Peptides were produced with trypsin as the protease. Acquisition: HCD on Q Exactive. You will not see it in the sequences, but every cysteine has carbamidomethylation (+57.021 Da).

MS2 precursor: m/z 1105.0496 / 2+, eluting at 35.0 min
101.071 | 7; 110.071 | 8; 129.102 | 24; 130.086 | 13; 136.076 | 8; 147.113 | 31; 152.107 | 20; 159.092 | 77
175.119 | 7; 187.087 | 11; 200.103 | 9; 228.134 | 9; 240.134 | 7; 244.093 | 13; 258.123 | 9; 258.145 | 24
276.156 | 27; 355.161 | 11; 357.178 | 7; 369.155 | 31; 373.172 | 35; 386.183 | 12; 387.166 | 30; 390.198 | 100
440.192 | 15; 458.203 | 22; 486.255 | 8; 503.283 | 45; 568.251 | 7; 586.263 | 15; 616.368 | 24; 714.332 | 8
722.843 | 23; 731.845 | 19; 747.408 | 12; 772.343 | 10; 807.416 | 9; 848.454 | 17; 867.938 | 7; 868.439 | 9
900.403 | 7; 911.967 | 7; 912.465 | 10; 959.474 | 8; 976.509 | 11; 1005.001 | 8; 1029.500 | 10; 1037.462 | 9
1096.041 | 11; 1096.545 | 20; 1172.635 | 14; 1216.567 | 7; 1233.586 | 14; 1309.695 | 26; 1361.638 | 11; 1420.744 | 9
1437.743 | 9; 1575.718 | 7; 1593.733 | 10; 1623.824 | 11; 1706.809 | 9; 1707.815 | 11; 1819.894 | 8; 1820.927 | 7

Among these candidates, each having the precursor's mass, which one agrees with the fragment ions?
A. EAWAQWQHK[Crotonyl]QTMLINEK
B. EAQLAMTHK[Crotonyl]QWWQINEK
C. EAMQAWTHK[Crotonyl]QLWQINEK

It is A, EAWAQWQHK[Crotonyl]QTMLINEK. In terms of matched b and y ions, the counts are 26 for A, 7 for B and 7 for C.

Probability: 0.99
What each peak is: 101.07 imm. Q, 110.07 imm. H, 129.10 y1-H2O, 130.09 y1-NH3, 147.11 y1, 159.09 imm. W, 200.10 int. AQ, 228.13 int. IN, 244.09 int. NE, 258.12 int. AW, 258.15 y2-H2O, 276.16 y2, 357.18 int. INE, 369.16 b3-H2O, 373.17 y3-NH3, 386.18 int. WAQ, 387.17 b3, 390.20 y3, 440.19 b4-H2O, 458.20 b4, 486.26 y4-NH3, 503.28 y4, 568.25 b5-H2O, 586.26 b5, 616.37 y5, 722.84 b11-H2O 2+, 731.85 b11 2+, 747.41 y6, 772.34 b6, 848.45 y7, 867.94 y13-NH3 2+, 868.44 y13-NH3 2+ isotope, 900.40 b7, 911.97 y14 2+, 912.47 y14 2+ isotope, 976.51 y8, 1005.00 y15 2+, 1037.46 b8, 1096.04 parent-H2O 2+, 1096.55 parent-H2O 2+ isotope, 1172.64 y9, 1233.59 b9, 1309.70 y10, 1361.64 b10, 1437.74 y11, 1575.72 b12-H2O, 1593.73 b12, 1623.82 y12, 1706.81 b13, 1707.82 b13 isotope, 1819.89 b14